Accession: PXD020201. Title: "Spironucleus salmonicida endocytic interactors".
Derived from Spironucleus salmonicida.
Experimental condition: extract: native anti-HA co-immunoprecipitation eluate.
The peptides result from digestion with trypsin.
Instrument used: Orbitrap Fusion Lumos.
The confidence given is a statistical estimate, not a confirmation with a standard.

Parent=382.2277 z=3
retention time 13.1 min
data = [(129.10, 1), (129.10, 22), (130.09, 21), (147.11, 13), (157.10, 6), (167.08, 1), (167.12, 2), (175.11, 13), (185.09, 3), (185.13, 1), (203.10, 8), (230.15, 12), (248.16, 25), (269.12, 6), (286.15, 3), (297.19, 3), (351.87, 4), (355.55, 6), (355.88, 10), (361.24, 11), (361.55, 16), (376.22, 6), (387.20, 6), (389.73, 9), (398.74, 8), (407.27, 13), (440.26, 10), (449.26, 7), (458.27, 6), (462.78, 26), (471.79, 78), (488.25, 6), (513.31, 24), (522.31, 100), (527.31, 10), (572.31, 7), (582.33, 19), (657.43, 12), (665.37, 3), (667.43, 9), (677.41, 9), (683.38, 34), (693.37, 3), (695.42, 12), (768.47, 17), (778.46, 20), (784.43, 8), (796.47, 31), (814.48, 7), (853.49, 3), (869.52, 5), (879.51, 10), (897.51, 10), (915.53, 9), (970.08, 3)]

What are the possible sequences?
TTERPAKITK 99%

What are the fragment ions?
* 129.10 = y1-H2O
* 130.09 = y1-NH3
* 147.11 = y1
* 175.11 = a2
* 185.09 = b2-H2O
* 203.10 = b2
* 230.15 = y2-H2O
* 248.16 = y2
* 286.15 = internal-ER
* 297.19 = internal-PAK
* 361.24 = y3
* 376.22 = precursor-H2O+++
* 387.20 = internal-TER
* 407.27 = y7++
* 440.26 = b8-H2O++
* 449.26 = b8++
* 462.78 = y8-H2O++
* 471.79 = y8++
* 488.25 = b4
* 513.31 = y9-H2O++
* 522.31 = y9++
* 657.43 = y6
* 784.43 = b7
* 869.52 = a8
* 879.51 = b8-H2O
* 897.51 = b8

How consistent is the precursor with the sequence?
Calc. m/z 382.2277, error +0.1 ppm.

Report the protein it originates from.
Uncharacterized protein (SS50377_20858, A0A9P8S294), residues 267 to 276; number of other genes with the same peptide: 1.

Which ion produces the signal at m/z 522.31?
The peak at m/z 522.31 comes from y9++, that is, the last 9 residues (TERPAKITK), charge 2+.

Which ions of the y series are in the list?
y1, y2, y3, y6, y7, y8 and y9.